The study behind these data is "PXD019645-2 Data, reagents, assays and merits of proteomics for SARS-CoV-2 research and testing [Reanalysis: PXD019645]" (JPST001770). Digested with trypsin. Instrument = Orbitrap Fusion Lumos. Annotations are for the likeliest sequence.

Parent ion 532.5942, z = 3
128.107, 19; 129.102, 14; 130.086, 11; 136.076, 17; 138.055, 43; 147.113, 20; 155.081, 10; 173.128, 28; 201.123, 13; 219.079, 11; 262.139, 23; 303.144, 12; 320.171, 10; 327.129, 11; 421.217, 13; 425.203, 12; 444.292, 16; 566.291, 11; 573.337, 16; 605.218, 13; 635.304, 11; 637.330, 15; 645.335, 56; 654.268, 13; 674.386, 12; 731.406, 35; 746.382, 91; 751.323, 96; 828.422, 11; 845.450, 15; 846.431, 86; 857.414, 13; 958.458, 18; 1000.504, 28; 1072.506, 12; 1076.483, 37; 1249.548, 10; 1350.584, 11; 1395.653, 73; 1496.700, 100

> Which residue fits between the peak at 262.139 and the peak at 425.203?
The distance between the peaks is 163.064, which fits the residue mass of tyrosine (Y), 163.063.

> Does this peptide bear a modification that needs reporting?
Nope.

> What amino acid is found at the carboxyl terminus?
Lysine, i.e. K.

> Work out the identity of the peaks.
y1-H2O at 129.102 | y1-NH3 at 130.086 | imm. Y at 136.076 | y1 at 147.113 | a2 at 173.128 | b2 at 201.123 | y2 at 262.139 | internal-YR at 320.171 | internal-PDN at 327.129 | internal-TYR at 421.217 | y3 at 425.203 | internal-PDNYD at 605.218 | y5 at 654.268 | y6 at 751.323 | b7-NH3 at 828.422 | b7 at 845.450 | y9 at 1076.483 | y11 at 1395.653 | y12 at 1496.700

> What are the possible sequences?
VTYRPLDPDNYDK
Confidence in the match: almost certain, 99%

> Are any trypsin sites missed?
It has none.

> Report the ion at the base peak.
Peak at m/z 1496.700, assigned y12: the last 12 residues (TYRPLDPDNYDK), charge 1+.

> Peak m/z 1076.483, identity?
That's y9 at m/z 1076.483, in other words the last 9 residues (PLDPDNYDK), charge 1+.